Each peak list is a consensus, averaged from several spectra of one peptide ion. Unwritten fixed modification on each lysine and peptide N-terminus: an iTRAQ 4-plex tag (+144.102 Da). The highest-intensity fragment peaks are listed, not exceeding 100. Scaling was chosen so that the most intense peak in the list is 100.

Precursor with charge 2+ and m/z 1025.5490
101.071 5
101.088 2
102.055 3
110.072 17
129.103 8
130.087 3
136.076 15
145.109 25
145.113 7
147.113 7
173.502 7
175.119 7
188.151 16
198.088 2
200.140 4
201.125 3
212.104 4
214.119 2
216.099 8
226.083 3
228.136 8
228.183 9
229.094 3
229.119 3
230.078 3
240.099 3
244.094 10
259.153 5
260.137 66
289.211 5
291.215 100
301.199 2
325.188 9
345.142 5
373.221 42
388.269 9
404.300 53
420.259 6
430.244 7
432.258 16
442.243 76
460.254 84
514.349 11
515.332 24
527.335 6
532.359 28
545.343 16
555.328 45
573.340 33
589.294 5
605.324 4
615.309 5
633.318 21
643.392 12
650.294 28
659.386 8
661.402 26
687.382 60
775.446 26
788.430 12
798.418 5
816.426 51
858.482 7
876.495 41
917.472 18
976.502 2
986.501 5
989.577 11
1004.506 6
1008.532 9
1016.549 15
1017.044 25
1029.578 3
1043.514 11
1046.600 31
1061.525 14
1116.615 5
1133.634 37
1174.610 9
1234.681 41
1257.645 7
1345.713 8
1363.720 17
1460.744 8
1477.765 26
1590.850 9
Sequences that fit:
1) DLSLNETSGLTNEQLK (prob. 99%)
Mods: only the fixed ones
Matched intensity: 84%
Bonds covered: 15 of 15
Ion assignments: imm Q (101.071) | imm E (102.055) | cleaved tag (145.109) | internal TN-H2O (198.088) | internal LN-CO (200.140) | internal LS (201.125) | internal TN (216.099) | internal NE-H2O (226.083) | internal LN (228.136) | internal NE (244.094) | b1 (260.137) | y1 (291.215) | internal NET (345.142) | b2 (373.221) | y2 (404.300) | a3 (432.258) | b3-H2O (442.243) | b3 (460.254) | y3-H2O (514.349) | y3-NH3 (515.332) | y3 (532.359) | a4 (545.343) | b4-H2O (555.328) | b4 (573.340) | y4-H2O (643.392) | a5 (659.386) | y4 (661.402) | b5 (687.382) | y5 (775.446) | a6 (788.430) | b6-H2O (798.418) | b6 (816.426) | y6-H2O (858.482) | y6 (876.495) | b7 (917.472) | a8 (976.502) | b8-H2O (986.501) | y7 (989.577) | b8 (1004.506) | precursor-H2O++ (1016.549) | precursor-NH3++ (1017.044) | y8-NH3 (1029.578) | b9-H2O (1043.514) | y8 (1046.600) | b9 (1061.525) | y9-NH3 (1116.615) | y9 (1133.634) | b10 (1174.610) | y10 (1234.681) | b11-H2O (1257.645) | y11-H2O (1345.713) | y11 (1363.720) | y12-NH3 (1460.744) | y12 (1477.765) | y13 (1590.850)

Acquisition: Origin (species): Plasmodium falciparum. The experiment used HCD for fragmentation.